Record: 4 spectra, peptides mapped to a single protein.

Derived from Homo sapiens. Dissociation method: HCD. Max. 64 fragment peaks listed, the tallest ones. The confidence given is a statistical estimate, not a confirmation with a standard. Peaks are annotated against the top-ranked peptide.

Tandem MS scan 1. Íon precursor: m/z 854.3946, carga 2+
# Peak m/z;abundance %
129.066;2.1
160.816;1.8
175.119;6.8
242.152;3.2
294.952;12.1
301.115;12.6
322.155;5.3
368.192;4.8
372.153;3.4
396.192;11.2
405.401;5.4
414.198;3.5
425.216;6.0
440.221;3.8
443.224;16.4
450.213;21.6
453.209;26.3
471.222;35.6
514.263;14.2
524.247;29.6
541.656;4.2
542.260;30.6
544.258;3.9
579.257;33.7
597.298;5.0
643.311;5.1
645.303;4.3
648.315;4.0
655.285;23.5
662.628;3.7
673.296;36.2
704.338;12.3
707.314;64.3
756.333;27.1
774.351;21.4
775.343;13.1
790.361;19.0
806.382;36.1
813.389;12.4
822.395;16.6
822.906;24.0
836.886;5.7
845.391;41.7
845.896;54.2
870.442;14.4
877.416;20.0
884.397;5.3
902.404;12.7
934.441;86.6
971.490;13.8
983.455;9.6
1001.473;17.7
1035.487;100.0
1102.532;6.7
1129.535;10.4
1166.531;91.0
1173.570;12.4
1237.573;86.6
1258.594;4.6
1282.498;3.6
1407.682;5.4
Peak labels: 129.066 is b2+; 175.119 is y1+; 242.152 is internal GLA; 301.115 is b4+; 322.155 is y2+; 443.224 is a6+; 450.213 is y3+; 453.209 is b6-H2O+; 471.222 is b6+; 514.263 is a7+; 524.247 is b7-H2O+; 542.260 is b7+; 579.257 is y4+; 645.303 is a8+; 655.285 is b8-H2O+; 673.296 is b8+; 704.338 is y13++; 707.314 is y5+; 756.333 is b9-H2O+; 774.351 is b9+; 790.361 is y15++; 806.382 is y6+; 822.395 is precursor-CH4SO++; 845.391 is precursor-H2O++; 845.896 is precursor-H2O++ M+1; 870.442 is y8-CH4SO+; 877.416 is y7+; 884.397 is b11-H2O+; 902.404 is b11+; 934.441 is y8+; 971.490 is y9-CH4SO+; 983.455 is b12-H2O+; 1001.473 is b12+; 1035.487 is y9+; 1102.532 is y10-CH4SO+; 1129.535 is b13+; 1166.531 is y10+; 1173.570 is y11-CH4SO+; 1237.573 is y11+; 1258.594 is b14+; 1407.682 is y13+
Matches:
* GAGDGLAMTGAVQEQM[+15.9949]R (confidence 99%)

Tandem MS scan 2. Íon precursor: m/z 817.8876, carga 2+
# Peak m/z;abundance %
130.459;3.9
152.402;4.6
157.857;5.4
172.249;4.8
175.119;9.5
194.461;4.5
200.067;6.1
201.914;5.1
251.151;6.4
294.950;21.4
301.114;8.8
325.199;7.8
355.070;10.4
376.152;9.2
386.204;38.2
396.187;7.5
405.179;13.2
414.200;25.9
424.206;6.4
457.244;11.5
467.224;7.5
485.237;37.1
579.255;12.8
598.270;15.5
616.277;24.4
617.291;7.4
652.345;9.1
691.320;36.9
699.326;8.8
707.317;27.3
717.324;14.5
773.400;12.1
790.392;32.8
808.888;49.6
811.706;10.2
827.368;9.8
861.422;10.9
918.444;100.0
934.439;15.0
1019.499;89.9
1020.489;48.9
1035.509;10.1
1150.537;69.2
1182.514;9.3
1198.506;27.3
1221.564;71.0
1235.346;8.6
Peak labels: 175.119 is y1+; 301.114 is b4+; 386.204 is a5+; 396.187 is b5-H2O+; 414.200 is b5+; 457.244 is a6+; 467.224 is b6-H2O+; 485.237 is b6+; 598.270 is b7-H2O+; 616.277 is b7+; 691.320 is y5+; 699.326 is b8-H2O+; 717.324 is b8+; 790.392 is y6+; 808.888 is precursor-H2O++; 827.368 is b10-H2O+; 861.422 is y7+; 918.444 is y8+; 1019.499 is y9+; 1150.537 is y10+; 1221.564 is y11+
Matches:
* AGDGLAMTGAVQEQMR (confidence 99%)

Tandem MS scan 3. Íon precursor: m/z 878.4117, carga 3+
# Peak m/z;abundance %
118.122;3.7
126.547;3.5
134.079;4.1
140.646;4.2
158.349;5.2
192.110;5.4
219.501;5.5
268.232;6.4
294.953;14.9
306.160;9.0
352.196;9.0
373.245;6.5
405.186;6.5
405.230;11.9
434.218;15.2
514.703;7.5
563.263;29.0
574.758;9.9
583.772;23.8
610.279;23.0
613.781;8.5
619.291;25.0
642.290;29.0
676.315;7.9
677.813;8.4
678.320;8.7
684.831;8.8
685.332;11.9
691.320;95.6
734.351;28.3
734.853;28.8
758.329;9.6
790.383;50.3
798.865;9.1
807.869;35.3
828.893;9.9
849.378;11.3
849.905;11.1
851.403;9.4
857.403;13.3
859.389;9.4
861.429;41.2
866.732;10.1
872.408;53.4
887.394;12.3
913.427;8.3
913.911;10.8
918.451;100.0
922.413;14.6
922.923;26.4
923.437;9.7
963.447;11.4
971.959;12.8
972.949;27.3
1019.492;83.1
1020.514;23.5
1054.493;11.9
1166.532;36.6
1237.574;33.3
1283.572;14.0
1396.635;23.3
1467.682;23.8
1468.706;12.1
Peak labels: 306.160 is y2+; 352.196 is b3+; 434.218 is y3+; 563.263 is y4+; 574.758 is y10-H2O++; 583.772 is y10++; 610.279 is y11-H2O++; 613.781 is b13++; 619.291 is y11++; 642.290 is b14++; 691.320 is y5+; 734.351 is b16++; 734.853 is b16++ M+1; 790.383 is y6+; 798.865 is b17-H2O++; 807.869 is b17++; 849.378 is b18-H2O++; 861.429 is y7+; 872.408 is precursor-H2O+++; 913.427 is b20-H2O++; 918.451 is y8+; 922.413 is b20++; 922.923 is b20++ M+1; 971.959 is b21++; 1019.492 is y9+; 1054.493 is b11+; 1166.532 is y10+; 1237.574 is y11+; 1283.572 is b14+; 1396.635 is b15+; 1467.682 is b16+
Matches:
* LTHIGSGEMGAGDGLAM[+15.9949]TGAVQEQMR (confidence 99%)

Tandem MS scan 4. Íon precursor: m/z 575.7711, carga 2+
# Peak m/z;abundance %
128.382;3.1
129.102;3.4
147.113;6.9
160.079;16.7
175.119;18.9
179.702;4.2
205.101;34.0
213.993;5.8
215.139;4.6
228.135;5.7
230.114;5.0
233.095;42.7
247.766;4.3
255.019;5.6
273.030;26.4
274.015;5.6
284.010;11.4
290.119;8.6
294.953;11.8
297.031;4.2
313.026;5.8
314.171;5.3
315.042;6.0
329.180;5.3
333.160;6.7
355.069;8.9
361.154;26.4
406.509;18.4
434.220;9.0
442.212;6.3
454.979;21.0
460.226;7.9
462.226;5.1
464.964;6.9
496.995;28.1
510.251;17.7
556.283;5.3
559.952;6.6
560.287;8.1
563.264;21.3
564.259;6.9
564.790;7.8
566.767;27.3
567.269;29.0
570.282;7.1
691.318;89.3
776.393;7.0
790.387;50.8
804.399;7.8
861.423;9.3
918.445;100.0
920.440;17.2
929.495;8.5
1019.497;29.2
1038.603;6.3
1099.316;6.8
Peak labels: 175.119 is y1+; 205.101 is a2+; 228.135 is internal VQ; 230.114 is internal TGA; 233.095 is b2+; 290.119 is b3+; 329.180 is internal TGAV; 333.160 is a4+; 361.154 is b4+; 434.220 is y3+; 442.212 is b5-H2O+; 460.226 is b5+; 510.251 is y9++; 563.264 is y4+; 566.767 is precursor-H2O++; 567.269 is precursor-H2O++ M+1; 691.318 is y5+; 790.387 is y6+; 861.423 is y7+; 918.445 is y8+; 1019.497 is y9+
Matches:
* MTGAVQEQMR (confidence 99%)

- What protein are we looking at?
  CDC42 small effector protein 1 (CDC42SE1, Q9NRR8).

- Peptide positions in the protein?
  LTHIGSGEMGAGDGLAMTGAVQEQMR (39-64), GAGDGLAMTGAVQEQMR (48-64), AGDGLAMTGAVQEQMR (49-64), MTGAVQEQMR (55-64).

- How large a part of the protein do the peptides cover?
  Residues covered: 26; residues in the protein: 79; coverage: 33%.